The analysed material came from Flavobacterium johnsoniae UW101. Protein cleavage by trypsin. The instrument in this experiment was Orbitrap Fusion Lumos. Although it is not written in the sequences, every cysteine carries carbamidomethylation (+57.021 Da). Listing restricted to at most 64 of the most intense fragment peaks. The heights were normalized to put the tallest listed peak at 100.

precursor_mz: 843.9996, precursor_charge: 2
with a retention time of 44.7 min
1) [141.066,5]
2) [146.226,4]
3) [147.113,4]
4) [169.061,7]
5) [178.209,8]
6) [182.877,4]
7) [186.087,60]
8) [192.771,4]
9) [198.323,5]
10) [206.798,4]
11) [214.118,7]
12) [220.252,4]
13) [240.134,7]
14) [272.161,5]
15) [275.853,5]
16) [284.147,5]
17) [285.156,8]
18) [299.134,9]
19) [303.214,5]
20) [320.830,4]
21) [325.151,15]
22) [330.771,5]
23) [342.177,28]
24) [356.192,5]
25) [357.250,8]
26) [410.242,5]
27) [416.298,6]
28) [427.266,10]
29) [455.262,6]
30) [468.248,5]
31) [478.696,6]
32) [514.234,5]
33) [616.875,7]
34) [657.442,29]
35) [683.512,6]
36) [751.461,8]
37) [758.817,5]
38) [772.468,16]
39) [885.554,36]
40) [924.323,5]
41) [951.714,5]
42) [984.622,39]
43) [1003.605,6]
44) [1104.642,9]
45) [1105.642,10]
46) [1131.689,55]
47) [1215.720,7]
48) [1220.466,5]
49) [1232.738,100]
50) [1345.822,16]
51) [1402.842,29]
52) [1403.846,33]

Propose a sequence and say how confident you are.
  ANVGITFVLDQIIRK | 99%

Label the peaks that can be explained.
y1 (147.113), b2-NH3 (169.061), b2 (186.087), internal-NV (214.118), internal-GIT (272.161), b3 (285.156), y2 (303.214), b4-NH3 (325.151), b4 (342.177), y3 (416.298), a5 (427.266), b5 (455.262), y10^2+ (616.875), y5 (657.442), y13^2+ (751.461), y6 (772.468), y7 (885.554), y8 (984.622), y9 (1131.689), y10-NH3 (1215.720), y10 (1232.738), y11 (1345.822), y12 (1402.842), y12 13C (1403.846)

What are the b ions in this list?
b2, b3, b4 and b5.